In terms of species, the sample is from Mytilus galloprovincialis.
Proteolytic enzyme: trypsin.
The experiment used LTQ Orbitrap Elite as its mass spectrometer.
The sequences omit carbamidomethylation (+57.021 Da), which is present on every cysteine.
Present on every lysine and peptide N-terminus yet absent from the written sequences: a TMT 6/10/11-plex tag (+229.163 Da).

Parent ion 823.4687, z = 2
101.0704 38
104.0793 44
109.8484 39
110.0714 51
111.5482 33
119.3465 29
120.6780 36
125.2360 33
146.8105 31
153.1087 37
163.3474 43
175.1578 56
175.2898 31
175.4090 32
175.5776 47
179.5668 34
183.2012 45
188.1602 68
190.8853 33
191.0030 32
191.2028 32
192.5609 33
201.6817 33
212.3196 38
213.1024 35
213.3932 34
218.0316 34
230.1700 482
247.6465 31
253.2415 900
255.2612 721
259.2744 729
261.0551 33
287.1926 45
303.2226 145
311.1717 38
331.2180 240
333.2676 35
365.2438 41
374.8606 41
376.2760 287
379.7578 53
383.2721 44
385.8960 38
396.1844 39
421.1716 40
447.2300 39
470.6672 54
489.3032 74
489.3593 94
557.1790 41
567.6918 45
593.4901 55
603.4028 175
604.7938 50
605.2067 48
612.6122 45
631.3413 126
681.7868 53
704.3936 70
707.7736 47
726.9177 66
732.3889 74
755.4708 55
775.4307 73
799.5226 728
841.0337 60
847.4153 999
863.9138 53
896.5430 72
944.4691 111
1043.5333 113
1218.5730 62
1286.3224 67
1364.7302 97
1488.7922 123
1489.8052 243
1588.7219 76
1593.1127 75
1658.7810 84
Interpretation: TWNTDPVNIK (0.99)
Modified residues: only the fixed ones
Chemical formula: C69[13C]8H122N16[15N]2O21
Theoretical neutral mass: 1644.9241 Da
Precursor mass error: -0.8 ppm
Bond coverage: 8 of 9
Source protein: protein-disulfide reductase (MGAL_10B069306, A0A8B6C4N8)
Protein positions: 141-150
Precursor neutral mass: 1644.923 Da
Order taken from the database: W2-N3
Peak labels: 230.17 [whole tag], 303.22 [a1], 311.17 [PVN internal], 331.22 [b1], 376.28 [y1], 489.30 [a2], 489.36 [y2], 603.40 [y3], 631.34 [b3], 704.39 [a4], 732.39 [b4], 799.52 [y5], 847.42 [b5], 896.54 [y6-H2O], 944.47 [b6], 1043.53 [b7]